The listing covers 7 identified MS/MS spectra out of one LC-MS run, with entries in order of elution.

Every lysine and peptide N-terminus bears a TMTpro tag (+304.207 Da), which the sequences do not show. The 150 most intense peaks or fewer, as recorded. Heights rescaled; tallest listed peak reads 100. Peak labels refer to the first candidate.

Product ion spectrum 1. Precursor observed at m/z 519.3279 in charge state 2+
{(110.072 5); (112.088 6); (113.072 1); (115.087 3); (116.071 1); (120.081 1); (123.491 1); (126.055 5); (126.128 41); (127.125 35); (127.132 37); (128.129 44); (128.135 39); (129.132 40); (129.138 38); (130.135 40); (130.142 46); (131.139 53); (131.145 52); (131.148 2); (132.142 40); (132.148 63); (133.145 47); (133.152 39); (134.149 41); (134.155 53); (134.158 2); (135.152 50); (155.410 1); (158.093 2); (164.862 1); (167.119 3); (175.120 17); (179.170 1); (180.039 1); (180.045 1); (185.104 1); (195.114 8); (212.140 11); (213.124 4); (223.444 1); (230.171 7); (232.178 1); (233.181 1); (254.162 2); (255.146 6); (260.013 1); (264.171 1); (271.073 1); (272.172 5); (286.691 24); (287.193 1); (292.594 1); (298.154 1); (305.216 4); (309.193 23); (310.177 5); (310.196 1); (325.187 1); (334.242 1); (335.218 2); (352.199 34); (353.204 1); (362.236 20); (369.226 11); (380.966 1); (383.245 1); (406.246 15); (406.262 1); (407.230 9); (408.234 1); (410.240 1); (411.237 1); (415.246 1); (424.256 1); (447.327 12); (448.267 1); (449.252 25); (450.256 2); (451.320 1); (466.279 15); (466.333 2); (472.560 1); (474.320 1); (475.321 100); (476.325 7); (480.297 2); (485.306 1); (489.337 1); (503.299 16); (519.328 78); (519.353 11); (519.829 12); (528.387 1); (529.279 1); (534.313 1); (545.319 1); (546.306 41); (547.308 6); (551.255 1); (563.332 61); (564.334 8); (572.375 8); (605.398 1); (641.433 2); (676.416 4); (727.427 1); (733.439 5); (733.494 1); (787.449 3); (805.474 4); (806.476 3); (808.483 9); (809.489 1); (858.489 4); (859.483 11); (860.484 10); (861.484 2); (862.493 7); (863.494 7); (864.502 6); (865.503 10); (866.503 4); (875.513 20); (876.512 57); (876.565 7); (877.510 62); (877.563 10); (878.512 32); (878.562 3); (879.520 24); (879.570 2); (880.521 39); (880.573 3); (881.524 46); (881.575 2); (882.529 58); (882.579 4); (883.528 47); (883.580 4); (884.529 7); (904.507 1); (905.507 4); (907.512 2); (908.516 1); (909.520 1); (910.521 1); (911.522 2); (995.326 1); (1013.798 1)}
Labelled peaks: {"175.12": "y1 +R", "272.17": "y2 +P", "369.23": "y3 +P", "466.28": "y4 +P", "563.33": "y5 +P", "676.42": "y6 +L", "362.24": "b1 +G", "475.32": "b2 +L", "572.38": "b3 +P", "158.09": "y1-NH3", "254.16": "y2-H2O", "255.15": "y2-NH3", "352.20": "y3-NH3", "448.27": "y4-H2O", "449.25": "y4-NH3", "546.31": "y5-NH3", "334.24": "a1", "447.33": "a2", "519.33": "prec++", "112.09": "immonium R-NH3", "305.22": "whole tag", "126.13": "tag reporter", "127.13": "tag reporter", "127.13": "tag reporter", "128.13": "tag reporter", "128.14": "tag reporter", "129.13": "tag reporter", "129.14": "tag reporter", "130.14": "tag reporter", "130.14": "tag reporter", "131.14": "tag reporter", "131.15": "tag reporter", "131.15": "tag reporter", "132.14": "tag reporter", "132.15": "tag reporter", "133.15": "tag reporter", "133.15": "tag reporter", "134.15": "tag reporter", "134.16": "tag reporter", "134.16": "tag reporter", "135.15": "tag reporter", "353.20": "y3-NH3 isotope", "450.26": "y4-NH3 isotope", "476.33": "b2 isotope", "519.83": "prec++ isotope", "547.31": "y5-NH3 isotope", "564.33": "y5 isotope"}
ID: GLPPPPR
Conf.: 85%
Other contenders: GIPPPPR (10%)
Elemental formula: C42[13C]7H81N11[15N]2O11; Backbone bonds with an ion: 6 of 6; Residues whose order the peaks leave open: none

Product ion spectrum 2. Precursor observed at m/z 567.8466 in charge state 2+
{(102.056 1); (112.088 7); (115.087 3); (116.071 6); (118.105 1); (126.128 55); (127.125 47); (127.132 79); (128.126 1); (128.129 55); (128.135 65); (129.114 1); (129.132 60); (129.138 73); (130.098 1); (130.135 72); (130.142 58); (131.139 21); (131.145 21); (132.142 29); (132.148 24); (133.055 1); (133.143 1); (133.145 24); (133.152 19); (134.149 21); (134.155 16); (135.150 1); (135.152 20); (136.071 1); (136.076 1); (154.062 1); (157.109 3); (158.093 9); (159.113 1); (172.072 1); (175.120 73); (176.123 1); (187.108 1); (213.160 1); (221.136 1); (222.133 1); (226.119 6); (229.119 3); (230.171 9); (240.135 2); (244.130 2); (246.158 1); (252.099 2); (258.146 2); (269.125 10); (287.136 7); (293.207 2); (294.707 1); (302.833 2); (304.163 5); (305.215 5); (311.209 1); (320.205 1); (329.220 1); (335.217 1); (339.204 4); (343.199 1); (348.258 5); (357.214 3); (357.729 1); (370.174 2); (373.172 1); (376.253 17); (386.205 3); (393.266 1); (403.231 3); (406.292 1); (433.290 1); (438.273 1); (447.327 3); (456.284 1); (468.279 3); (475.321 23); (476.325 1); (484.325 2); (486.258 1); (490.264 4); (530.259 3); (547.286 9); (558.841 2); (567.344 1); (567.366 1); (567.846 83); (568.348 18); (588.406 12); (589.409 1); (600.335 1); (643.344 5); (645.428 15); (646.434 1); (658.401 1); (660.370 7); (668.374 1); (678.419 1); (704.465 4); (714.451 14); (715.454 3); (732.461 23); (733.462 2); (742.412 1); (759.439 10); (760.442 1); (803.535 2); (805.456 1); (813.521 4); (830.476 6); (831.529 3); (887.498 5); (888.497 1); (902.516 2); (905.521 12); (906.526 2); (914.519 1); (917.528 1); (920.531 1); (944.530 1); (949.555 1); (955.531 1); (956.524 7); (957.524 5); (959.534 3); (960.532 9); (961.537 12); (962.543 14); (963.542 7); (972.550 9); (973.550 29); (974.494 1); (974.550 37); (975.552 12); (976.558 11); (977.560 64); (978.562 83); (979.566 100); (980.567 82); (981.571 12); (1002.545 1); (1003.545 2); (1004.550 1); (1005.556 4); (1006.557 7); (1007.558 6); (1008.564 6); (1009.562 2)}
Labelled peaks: {"175.12": "y1 +R", "304.16": "y2 +E", "403.23": "y3 +V", "490.26": "y4 +S", "547.29": "y5 +G", "660.37": "y6 +L", "759.44": "y7 +V", "376.25": "b1 +A", "475.32": "b2 +V", "588.41": "b3 +L", "645.43": "b4 +G", "732.46": "b5 +S", "831.53": "b6 +V", "157.11": "y1-H2O", "158.09": "y1-NH3", "287.14": "y2-NH3", "386.21": "y3-NH3", "530.26": "y5-NH3", "643.34": "y6-NH3", "742.41": "y7-NH3", "714.45": "b5-H2O", "813.52": "b6-H2O", "348.26": "a1", "447.33": "a2", "704.47": "a5", "803.54": "a6", "558.84": "prec-H2O++", "567.85": "prec++", "226.12": "GSV-H2O internal", "240.14": "LGS-H2O internal", "244.13": "GSV internal", "258.15": "LGS internal", "357.21": "VLGS internal", "373.17": "GSVE internal", "102.06": "immonium E", "112.09": "immonium R-NH3", "129.11": "immonium R", "305.22": "whole tag", "126.13": "tag reporter", "127.13": "tag reporter", "127.13": "tag reporter", "128.13": "tag reporter", "128.13": "tag reporter", "128.14": "tag reporter", "129.13": "tag reporter", "129.14": "tag reporter", "130.14": "tag reporter", "130.14": "tag reporter", "131.14": "tag reporter", "131.15": "tag reporter", "132.14": "tag reporter", "132.15": "tag reporter", "133.14": "tag reporter", "133.15": "tag reporter", "133.15": "tag reporter", "134.15": "tag reporter", "134.16": "tag reporter", "135.15": "tag reporter", "135.15": "tag reporter", "176.12": "y1 isotope", "476.33": "b2 isotope", "568.35": "prec++ isotope", "589.41": "b3 isotope", "646.43": "b4 isotope", "715.45": "b5-H2O isotope", "733.46": "b5 isotope", "760.44": "y7 isotope"}
ID: AVLGSVER
Conf.: 99%
Elemental formula: C43[13C]7H88N12[15N]2O15; Backbone bonds with an ion: 7 of 7; Residues whose order the peaks leave open: none

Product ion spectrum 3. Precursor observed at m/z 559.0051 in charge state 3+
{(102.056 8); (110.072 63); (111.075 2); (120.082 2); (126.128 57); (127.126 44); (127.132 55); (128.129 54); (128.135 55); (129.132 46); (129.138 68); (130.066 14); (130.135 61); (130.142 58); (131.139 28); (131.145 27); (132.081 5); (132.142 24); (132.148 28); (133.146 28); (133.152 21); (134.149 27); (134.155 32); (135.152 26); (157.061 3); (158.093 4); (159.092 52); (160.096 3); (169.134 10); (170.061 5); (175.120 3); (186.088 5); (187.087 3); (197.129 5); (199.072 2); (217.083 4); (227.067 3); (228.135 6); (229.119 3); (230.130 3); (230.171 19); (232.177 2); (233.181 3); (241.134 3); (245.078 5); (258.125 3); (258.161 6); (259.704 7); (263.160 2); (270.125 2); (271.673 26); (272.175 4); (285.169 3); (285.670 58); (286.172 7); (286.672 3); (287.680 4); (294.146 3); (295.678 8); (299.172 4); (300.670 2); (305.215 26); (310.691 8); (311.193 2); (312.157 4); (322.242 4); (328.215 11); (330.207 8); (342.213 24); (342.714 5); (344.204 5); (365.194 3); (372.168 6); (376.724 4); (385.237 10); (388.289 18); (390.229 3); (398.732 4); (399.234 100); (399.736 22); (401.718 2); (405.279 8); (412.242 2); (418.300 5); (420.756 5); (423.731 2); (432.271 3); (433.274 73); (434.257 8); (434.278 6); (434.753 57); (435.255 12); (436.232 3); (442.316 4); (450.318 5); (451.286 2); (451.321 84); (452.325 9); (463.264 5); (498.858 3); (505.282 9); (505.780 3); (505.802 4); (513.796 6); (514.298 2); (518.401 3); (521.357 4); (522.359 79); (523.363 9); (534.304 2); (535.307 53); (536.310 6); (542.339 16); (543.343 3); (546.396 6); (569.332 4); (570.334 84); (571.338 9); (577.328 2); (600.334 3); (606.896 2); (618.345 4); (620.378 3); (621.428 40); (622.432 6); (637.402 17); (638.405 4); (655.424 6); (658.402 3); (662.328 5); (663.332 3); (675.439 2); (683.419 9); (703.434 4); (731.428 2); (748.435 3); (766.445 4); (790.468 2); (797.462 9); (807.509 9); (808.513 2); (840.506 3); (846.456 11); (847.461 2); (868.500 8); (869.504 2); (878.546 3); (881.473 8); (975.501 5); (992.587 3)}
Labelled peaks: {"451.32": "y1 +K", "522.36": "y2 +A", "621.43": "y3 +V", "807.51": "y4 +W", "878.55": "y5 +A", "992.59": "y6 +N", "433.27": "b1 +Q", "570.33": "b2 +H", "285.67": "b2++", "683.42": "b3 +I", "342.21": "b3++", "797.46": "b4 +N", "399.23": "b4++", "868.50": "b5 +A", "434.75": "b5++", "577.33": "b7++ +WV", "390.23": "b4-H2O++", "405.28": "a1", "542.34": "a2", "655.42": "a3", "840.51": "a5", "158.09": "NA-CO internal", "186.09": "NA internal", "228.14": "IN internal", "230.13": "AW-CO internal", "258.13": "AW internal", "299.17": "INA internal", "365.19": "HIN internal", "372.17": "NAW internal", "436.23": "HINA internal", "110.07": "immonium H", "159.09": "immonium W", "305.22": "whole tag", "126.13": "tag reporter", "127.13": "tag reporter", "127.13": "tag reporter", "128.13": "tag reporter", "128.14": "tag reporter", "129.13": "tag reporter", "129.14": "tag reporter", "130.14": "tag reporter", "130.14": "tag reporter", "131.14": "tag reporter", "131.15": "tag reporter", "132.14": "tag reporter", "132.15": "tag reporter", "133.15": "tag reporter", "133.15": "tag reporter", "134.15": "tag reporter", "134.16": "tag reporter", "135.15": "tag reporter", "111.08": "immonium H isotope", "160.10": "immonium W isotope", "286.17": "b2++ isotope", "286.67": "b2++ 2nd isotope", "342.71": "b3++ isotope", "399.74": "b4++ isotope", "434.28": "b1 isotope", "435.26": "b5++ isotope", "452.33": "y1 isotope", "523.36": "y2 isotope", "543.34": "a2 isotope", "571.34": "b2 isotope", "622.43": "y3 isotope", "808.51": "y4 isotope", "869.50": "b5 isotope"}
ID: QHINAWVAK
Conf.: 99%
Elemental formula: C65[13C]14H125N17[15N]4O18; Backbone bonds with an ion: 8 of 8; Residues whose order the peaks leave open: none

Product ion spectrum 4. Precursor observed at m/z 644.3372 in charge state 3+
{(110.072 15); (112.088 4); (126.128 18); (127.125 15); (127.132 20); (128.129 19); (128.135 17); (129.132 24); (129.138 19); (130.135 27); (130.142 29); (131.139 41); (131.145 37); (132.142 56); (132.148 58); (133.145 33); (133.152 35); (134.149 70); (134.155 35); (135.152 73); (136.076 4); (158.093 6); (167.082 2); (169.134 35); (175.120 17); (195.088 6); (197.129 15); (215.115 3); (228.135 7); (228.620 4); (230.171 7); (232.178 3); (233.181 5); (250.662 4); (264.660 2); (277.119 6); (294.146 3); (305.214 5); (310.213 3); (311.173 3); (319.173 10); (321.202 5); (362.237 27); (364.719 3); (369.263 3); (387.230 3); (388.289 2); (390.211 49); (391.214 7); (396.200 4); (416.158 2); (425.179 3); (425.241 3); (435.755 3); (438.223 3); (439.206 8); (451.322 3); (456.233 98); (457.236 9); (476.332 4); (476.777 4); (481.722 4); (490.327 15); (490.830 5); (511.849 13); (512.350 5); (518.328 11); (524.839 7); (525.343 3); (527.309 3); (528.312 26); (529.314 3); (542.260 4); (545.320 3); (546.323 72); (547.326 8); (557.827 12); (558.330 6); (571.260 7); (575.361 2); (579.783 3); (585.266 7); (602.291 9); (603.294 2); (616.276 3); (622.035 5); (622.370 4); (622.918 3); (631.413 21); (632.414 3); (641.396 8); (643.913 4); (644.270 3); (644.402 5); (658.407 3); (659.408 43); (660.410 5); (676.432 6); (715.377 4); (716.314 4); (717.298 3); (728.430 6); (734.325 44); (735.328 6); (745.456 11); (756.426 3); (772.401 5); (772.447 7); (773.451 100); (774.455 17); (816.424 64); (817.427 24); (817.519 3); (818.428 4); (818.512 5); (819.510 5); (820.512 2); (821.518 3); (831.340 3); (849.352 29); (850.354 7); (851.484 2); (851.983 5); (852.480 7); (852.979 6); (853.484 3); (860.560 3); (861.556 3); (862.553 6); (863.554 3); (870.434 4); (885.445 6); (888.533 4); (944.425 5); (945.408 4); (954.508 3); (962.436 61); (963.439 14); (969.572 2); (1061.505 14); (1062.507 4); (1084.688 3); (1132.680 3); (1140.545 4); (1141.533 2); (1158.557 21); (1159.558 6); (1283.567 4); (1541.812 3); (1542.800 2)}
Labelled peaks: {"175.12": "y1 +R", "319.17": "y3 +GS", "456.23": "y4 +H", "228.62": "y4++", "571.26": "y5 +D", "734.33": "y6 +Y", "849.35": "y7 +D", "425.18": "y7++", "962.44": "y8 +L", "481.72": "y8++", "1061.51": "y9 +V", "1158.56": "y10 +P", "579.78": "y10++", "362.24": "b1 +G", "546.32": "b3 +PS", "659.41": "b4 +L", "773.45": "b5 +N", "969.57": "b7 +PV", "158.09": "y1-NH3", "438.22": "y4-H2O", "439.21": "y4-NH3", "716.31": "y6-H2O", "717.30": "y6-NH3", "831.34": "y7-H2O", "944.43": "y8-H2O", "945.41": "y8-NH3", "1140.55": "y10-H2O", "1141.53": "y10-NH3", "528.31": "b3-H2O", "641.40": "b4-H2O", "756.43": "b5-NH3", "870.43": "b14-NH3++", "518.33": "a3", "631.41": "a4", "745.46": "a5", "169.13": "PV-CO internal", "195.09": "HG internal", "197.13": "PV internal", "228.14": "LN internal", "310.21": "PVL internal", "311.17": "NPV internal", "416.16": "YDH internal", "425.24": "PVLD internal", "110.07": "immonium H", "112.09": "immonium R-NH3", "136.08": "immonium Y", "305.21": "whole tag", "126.13": "tag reporter", "127.13": "tag reporter", "127.13": "tag reporter", "128.13": "tag reporter", "128.14": "tag reporter", "129.13": "tag reporter", "129.14": "tag reporter", "130.14": "tag reporter", "130.14": "tag reporter", "131.14": "tag reporter", "131.15": "tag reporter", "132.14": "tag reporter", "132.15": "tag reporter", "133.15": "tag reporter", "133.15": "tag reporter", "134.15": "tag reporter", "134.16": "tag reporter", "135.15": "tag reporter", "457.24": "y4 isotope", "529.31": "b3-H2O isotope", "547.33": "b3 isotope", "632.41": "a4 isotope", "660.41": "b4 isotope", "735.33": "y6 isotope", "774.46": "b5 isotope", "850.35": "y7 isotope", "963.44": "y8 isotope", "1062.51": "y9 isotope", "1159.56": "y10 isotope"}
ID: GPSLNPVLDYDHGSR
Conf.: 99%
Elemental formula: C78[13C]7H132N22[15N]2O27; Backbone bonds with an ion: 12 of 14; Residues whose order the peaks leave open: P2-S3, G13-S14

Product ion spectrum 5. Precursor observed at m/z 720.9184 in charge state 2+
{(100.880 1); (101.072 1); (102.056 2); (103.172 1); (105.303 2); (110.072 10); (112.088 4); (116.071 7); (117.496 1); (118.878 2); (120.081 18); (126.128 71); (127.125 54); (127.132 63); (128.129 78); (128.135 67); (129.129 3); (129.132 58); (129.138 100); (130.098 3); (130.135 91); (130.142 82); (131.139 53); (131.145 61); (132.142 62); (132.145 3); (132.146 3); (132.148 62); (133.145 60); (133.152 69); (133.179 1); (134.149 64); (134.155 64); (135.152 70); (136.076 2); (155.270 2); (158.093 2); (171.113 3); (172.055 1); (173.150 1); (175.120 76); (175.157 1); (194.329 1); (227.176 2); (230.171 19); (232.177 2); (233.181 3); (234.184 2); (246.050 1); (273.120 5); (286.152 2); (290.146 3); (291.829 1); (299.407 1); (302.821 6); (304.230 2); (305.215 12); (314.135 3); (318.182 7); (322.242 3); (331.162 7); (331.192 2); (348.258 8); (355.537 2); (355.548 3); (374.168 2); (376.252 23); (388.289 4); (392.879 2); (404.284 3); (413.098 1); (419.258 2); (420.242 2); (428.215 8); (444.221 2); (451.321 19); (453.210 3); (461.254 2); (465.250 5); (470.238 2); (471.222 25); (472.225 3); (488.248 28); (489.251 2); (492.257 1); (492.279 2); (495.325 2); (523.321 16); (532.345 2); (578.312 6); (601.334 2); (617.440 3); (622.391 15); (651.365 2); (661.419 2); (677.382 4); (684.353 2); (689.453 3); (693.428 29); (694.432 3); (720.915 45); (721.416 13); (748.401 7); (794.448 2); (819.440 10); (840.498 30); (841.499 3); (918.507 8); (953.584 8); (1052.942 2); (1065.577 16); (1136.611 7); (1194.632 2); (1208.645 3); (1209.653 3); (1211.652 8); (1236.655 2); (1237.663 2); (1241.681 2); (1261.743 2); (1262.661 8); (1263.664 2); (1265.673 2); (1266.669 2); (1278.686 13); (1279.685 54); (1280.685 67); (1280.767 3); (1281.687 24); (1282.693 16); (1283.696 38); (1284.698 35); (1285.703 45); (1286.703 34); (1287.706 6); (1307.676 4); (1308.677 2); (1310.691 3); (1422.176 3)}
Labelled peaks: {"175.12": "y1 +R", "290.15": "y2 +D", "488.25": "y4 +PT", "601.33": "y5 +I", "748.40": "y6 +F", "819.44": "y7 +A", "918.51": "y8 +V", "1065.58": "y9 +F", "376.25": "b1 +A", "523.32": "b2 +F", "622.39": "b3 +V", "693.43": "b4 +A", "840.50": "b5 +F", "953.58": "b6 +I", "158.09": "y1-NH3", "273.12": "y2-NH3", "374.17": "y3-NH3", "470.24": "y4-H2O", "471.22": "y4-NH3", "348.26": "a1", "495.33": "a2", "720.92": "prec++", "171.11": "VA internal", "314.14": "PTD internal", "318.18": "FVA internal", "465.25": "FVAF internal", "112.09": "immonium R-NH3", "120.08": "immonium F", "305.22": "whole tag", "126.13": "tag reporter", "127.13": "tag reporter", "127.13": "tag reporter", "128.13": "tag reporter", "128.14": "tag reporter", "129.13": "tag reporter", "129.13": "tag reporter", "129.14": "tag reporter", "130.14": "tag reporter", "130.14": "tag reporter", "131.14": "tag reporter", "131.15": "tag reporter", "132.14": "tag reporter", "132.15": "tag reporter", "132.15": "tag reporter", "132.15": "tag reporter", "133.15": "tag reporter", "133.15": "tag reporter", "134.15": "tag reporter", "134.16": "tag reporter", "135.15": "tag reporter", "472.23": "y4-NH3 isotope", "489.25": "y4 isotope", "694.43": "b4 isotope", "721.42": "prec++ isotope", "841.50": "b5 isotope"}
ID: AFVAFIPTDR
Conf.: 99%
Elemental formula: C62[13C]7H106N14[15N]2O17; Backbone bonds with an ion: 8 of 9; Residues whose order the peaks leave open: P7-T8

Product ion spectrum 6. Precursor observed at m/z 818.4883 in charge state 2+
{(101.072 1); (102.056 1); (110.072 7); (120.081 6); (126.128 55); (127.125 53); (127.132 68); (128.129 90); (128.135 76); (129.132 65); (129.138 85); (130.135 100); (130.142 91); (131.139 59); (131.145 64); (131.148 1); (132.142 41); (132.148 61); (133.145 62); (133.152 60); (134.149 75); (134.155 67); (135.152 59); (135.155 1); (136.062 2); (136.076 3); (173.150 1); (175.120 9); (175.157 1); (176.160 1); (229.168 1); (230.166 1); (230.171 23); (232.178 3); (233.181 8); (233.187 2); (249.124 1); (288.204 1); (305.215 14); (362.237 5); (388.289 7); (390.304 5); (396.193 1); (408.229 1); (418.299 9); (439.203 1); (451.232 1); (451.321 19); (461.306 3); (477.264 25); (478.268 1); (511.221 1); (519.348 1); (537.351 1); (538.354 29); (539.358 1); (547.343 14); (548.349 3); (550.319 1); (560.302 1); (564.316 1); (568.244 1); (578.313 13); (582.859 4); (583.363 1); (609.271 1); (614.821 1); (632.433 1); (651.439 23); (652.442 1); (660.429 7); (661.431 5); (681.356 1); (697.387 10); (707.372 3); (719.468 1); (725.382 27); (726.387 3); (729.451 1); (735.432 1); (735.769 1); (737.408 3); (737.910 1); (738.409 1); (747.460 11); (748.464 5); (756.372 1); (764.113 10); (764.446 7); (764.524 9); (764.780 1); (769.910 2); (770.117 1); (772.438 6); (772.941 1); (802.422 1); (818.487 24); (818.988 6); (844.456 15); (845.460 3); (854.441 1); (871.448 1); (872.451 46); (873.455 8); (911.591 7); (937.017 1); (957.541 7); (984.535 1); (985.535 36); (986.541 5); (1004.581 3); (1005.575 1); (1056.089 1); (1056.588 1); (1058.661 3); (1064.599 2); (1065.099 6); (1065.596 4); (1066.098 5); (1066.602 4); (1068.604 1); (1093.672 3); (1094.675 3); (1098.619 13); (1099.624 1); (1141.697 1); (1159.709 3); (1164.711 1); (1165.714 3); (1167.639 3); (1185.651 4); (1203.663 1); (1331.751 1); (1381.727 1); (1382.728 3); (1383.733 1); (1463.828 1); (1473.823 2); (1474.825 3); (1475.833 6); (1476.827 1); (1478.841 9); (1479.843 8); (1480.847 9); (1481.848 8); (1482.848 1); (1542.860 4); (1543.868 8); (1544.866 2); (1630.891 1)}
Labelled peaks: {"451.32": "y1 +K", "538.35": "y2 +S", "651.44": "y3 +I", "764.52": "y4 +I", "911.59": "y5 +F", "1058.66": "y6 +F", "1159.71": "y7 +T", "362.24": "b1 +G", "477.26": "b2 +D", "578.31": "b3 +T", "725.38": "b4 +F", "872.45": "b5 +F", "985.54": "b6 +I", "1098.62": "b7 +I", "1185.65": "b8 +S", "1141.70": "y7-H2O", "560.30": "b3-H2O", "707.37": "b4-H2O", "854.44": "b5-H2O", "1167.64": "b8-H2O", "550.32": "a3", "697.39": "a4", "844.46": "a5", "957.54": "a6", "818.49": "prec++", "249.12": "TF internal", "396.19": "TFF internal", "408.23": "FFI internal", "511.22": "DTFF internal", "120.08": "immonium F", "305.22": "whole tag", "126.13": "tag reporter", "127.13": "tag reporter", "127.13": "tag reporter", "128.13": "tag reporter", "128.14": "tag reporter", "129.13": "tag reporter", "129.14": "tag reporter", "130.14": "tag reporter", "130.14": "tag reporter", "131.14": "tag reporter", "131.15": "tag reporter", "131.15": "tag reporter", "132.14": "tag reporter", "132.15": "tag reporter", "133.15": "tag reporter", "133.15": "tag reporter", "134.15": "tag reporter", "134.16": "tag reporter", "135.15": "tag reporter", "135.16": "tag reporter", "478.27": "b2 isotope", "539.36": "y2 isotope", "652.44": "y3 isotope", "726.39": "b4 isotope", "818.99": "prec++ isotope", "845.46": "a5 isotope", "873.46": "b5 isotope", "986.54": "b6 isotope", "1099.62": "b7 isotope"}
ID: GDTFFIISK
Conf.: 99%
Elemental formula: C65[13C]14H124N12[15N]4O20; Backbone bonds with an ion: 8 of 8; Residues whose order the peaks leave open: none

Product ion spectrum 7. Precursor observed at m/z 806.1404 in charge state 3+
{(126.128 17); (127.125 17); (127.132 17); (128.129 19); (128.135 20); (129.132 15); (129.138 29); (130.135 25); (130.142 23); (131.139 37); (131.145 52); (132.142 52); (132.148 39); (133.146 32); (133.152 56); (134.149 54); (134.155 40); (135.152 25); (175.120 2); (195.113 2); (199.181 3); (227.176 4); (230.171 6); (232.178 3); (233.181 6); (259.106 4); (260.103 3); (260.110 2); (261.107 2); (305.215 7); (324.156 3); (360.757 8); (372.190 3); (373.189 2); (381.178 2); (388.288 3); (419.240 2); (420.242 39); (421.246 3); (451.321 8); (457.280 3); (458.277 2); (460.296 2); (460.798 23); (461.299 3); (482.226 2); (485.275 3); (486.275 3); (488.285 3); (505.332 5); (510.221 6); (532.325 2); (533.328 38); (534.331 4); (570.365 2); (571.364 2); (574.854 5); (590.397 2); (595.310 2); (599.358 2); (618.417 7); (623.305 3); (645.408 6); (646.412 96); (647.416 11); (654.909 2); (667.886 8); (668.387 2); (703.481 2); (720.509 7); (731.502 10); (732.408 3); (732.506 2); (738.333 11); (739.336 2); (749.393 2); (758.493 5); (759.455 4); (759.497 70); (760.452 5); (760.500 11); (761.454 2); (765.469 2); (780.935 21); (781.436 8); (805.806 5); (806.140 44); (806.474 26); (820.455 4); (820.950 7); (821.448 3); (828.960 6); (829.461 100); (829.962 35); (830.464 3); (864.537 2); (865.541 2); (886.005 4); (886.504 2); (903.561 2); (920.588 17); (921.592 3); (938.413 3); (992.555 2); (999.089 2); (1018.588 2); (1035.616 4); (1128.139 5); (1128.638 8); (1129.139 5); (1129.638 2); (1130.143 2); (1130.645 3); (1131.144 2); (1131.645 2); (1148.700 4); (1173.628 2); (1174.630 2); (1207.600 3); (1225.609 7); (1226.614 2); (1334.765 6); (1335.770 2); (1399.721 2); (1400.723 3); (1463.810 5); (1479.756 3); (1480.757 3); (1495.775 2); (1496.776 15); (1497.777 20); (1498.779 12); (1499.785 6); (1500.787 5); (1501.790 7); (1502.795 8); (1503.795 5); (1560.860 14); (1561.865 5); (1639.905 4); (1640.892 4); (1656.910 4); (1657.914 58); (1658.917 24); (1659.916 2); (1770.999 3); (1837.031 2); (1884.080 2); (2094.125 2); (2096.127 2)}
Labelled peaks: {"451.32": "y1 +K", "720.51": "y3 +LR", "360.76": "y3++", "920.59": "y5 +AE", "460.80": "y5++", "1035.62": "y6 +D", "1148.70": "y7 +L", "574.85": "y7++", "1334.77": "y9 +GE", "667.89": "y9++", "1463.81": "y10 +E", "732.41": "y10++", "1560.86": "y11 +P", "780.94": "y11++", "1657.91": "y12 +P", "829.46": "y12++", "1771.00": "y13 +I", "886.01": "y13++", "1884.08": "y14 +L", "999.09": "y15++ +I", "420.24": "b1 +D", "533.33": "b2 +I", "646.41": "b3 +L", "759.50": "b4 +I", "590.40": "y2-NH3", "703.48": "y3-NH3", "903.56": "y5-NH3", "1018.59": "y6-NH3", "1639.91": "y12-H2O", "820.46": "y12-H2O++", "820.95": "y12-NH3++", "505.33": "a2", "618.42": "a3", "731.50": "a4", "806.14": "prec+++", "195.11": "PP internal", "199.18": "IL-CO internal", "227.18": "IL internal", "324.16": "PPE internal", "381.18": "PPEG internal", "510.22": "PPEGE internal", "623.31": "PPEGEL internal", "305.22": "whole tag", "126.13": "tag reporter", "127.13": "tag reporter", "127.13": "tag reporter", "128.13": "tag reporter", "128.14": "tag reporter", "129.13": "tag reporter", "129.14": "tag reporter", "130.14": "tag reporter", "130.14": "tag reporter", "131.14": "tag reporter", "131.15": "tag reporter", "132.14": "tag reporter", "132.15": "tag reporter", "133.15": "tag reporter", "133.15": "tag reporter", "134.15": "tag reporter", "134.16": "tag reporter", "135.15": "tag reporter", "421.25": "b1 isotope", "461.30": "y5++ isotope", "534.33": "b2 isotope", "647.42": "b3 isotope", "668.39": "y9++ isotope", "732.51": "a4 isotope", "760.50": "b4 isotope", "781.44": "y11++ isotope", "806.47": "prec+++ isotope", "821.45": "y12-NH3++ isotope", "829.96": "y12++ isotope", "830.46": "y12++ 2nd isotope", "886.50": "y13++ isotope", "921.59": "y5 isotope", "1335.77": "y9 isotope", "1561.87": "y11 isotope", "1658.92": "y12 isotope", "1659.92": "y12 2nd isotope"}
ID: DILIPPEGELDAELRK
Conf.: 99%
Elemental formula: C96[13C]14H184N22[15N]4O33; Backbone bonds with an ion: 12 of 15; Residues whose order the peaks leave open: G8-E9, A12-E13, L14-R15

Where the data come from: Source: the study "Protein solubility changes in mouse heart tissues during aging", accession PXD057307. Source organism: Mus musculus. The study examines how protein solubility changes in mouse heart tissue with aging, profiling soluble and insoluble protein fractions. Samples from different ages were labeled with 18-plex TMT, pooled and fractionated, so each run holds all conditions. Experimental condition: material: heart tissue; fraction: 31. For digestion, trypsin was used. Spectra were recorded on Q Exactive HF using HCD fragmentation.